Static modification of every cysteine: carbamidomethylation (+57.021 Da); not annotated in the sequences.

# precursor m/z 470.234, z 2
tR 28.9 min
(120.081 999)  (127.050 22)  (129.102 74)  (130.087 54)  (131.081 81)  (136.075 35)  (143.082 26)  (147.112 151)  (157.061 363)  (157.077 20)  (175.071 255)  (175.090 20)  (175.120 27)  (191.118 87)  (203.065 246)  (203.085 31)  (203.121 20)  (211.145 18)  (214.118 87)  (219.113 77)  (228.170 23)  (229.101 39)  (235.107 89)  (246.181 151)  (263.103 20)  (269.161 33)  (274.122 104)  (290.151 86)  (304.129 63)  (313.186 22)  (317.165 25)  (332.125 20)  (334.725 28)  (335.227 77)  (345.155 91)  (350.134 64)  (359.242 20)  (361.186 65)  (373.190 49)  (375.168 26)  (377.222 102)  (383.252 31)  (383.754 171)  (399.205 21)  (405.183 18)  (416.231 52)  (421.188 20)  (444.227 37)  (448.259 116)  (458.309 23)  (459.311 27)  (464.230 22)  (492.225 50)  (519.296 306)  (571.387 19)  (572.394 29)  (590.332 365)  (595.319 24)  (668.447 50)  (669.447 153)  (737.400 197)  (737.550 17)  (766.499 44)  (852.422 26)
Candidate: SDFAAAMVK
Probability correct: 0.99
Other candidates: n/a
PTMs: none
Chemical formula: C41H66N10O13S
Bonds covered: 8 of 8
Protein match: Peroxidase (OLEA9_A000398, A0A8S0QYF1)
Residues: 287-295
Precursor neutral mass: 938.453 Da
Order not fixed by the main ion series: none
Fragment ions:
120.08 → F immonium
129.10 → y1-H2O+
130.09 → y1-NH3+
143.08 → internal AA
147.11 → y1+
175.07 → a2+
175.09 → internal AM-CO
191.12 → internal FA-CO
203.07 → b2+
203.09 → internal AM
214.12 → internal AAA
219.11 → internal FA
228.17 → y2-H2O+
235.11 → internal DF-CO
246.18 → y2+
263.10 → internal DF
274.12 → internal AAM
290.15 → internal FAA
332.13 → b3-H2O+
350.13 → b3+
361.19 → internal FAAA
373.19 → internal AAMV
377.22 → y3+
448.26 → y4+
519.30 → y5+
590.33 → y6+
737.40 → y7+
852.42 → y8+

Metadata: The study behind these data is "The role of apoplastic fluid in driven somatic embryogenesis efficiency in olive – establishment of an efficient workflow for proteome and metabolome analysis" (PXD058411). The sample was sourced from Olea europaea subsp. europaea. The study develops a workflow to analyse proteins and metabolites secreted by olive embryogenic cultures into their liquid conditioned medium, to explore factors affecting somatic embryogenesis competence. Secreted proteins were concentrated by lyophilization, precipitated, and identified by LC-MS/MS, while metabolites were profiled by NMR against fresh control medium. Proteins were digested with trypsin. The instrument in this experiment was Orbitrap Exploris 240.